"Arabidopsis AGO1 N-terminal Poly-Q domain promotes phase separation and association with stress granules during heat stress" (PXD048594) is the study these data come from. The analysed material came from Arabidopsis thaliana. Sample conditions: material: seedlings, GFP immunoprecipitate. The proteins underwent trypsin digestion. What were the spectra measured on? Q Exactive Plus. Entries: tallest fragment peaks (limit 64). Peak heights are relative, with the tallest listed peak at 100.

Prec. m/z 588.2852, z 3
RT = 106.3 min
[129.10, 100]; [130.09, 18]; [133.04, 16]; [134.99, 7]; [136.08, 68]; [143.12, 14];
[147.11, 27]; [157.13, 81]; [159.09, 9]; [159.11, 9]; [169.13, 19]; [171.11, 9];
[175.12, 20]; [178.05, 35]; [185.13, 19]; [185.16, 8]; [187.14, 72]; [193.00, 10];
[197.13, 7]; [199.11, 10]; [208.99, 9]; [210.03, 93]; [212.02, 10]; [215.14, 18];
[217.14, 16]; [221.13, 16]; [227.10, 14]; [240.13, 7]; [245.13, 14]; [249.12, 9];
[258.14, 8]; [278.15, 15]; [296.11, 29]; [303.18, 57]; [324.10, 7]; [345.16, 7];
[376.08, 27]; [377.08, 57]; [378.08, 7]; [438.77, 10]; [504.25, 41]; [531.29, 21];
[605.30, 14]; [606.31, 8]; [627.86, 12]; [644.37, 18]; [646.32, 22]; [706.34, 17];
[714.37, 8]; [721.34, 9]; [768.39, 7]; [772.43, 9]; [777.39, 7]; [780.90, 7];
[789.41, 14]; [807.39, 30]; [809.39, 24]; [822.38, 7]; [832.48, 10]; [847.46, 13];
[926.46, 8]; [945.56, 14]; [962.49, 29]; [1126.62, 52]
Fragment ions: 129.10 y1-H2O; 130.09 y1-NH3; 136.08 imm Y; 147.11 y1; 278.15 y2; 504.25 y4; 605.30 y5; 646.32 b6; 706.34 y6; 807.39 y7; 809.39 b7
Hits:
1. KIMASDYFTTTPEMK: 99%
PTMs: none
Molecular formula: C78H123N17O25S2
Intensity explained: 27%
Bonds covered: 8 of 14
Likely co-fragmented peptide: AIC(+57.02)YKPGSLQLLDQR (3+, m/z 587.98): 175.12 y1; 185.13 b2; 303.18 y2; 345.16 b3; 531.29 y4; 644.37 y5; 772.43 y6; 1126.62 y10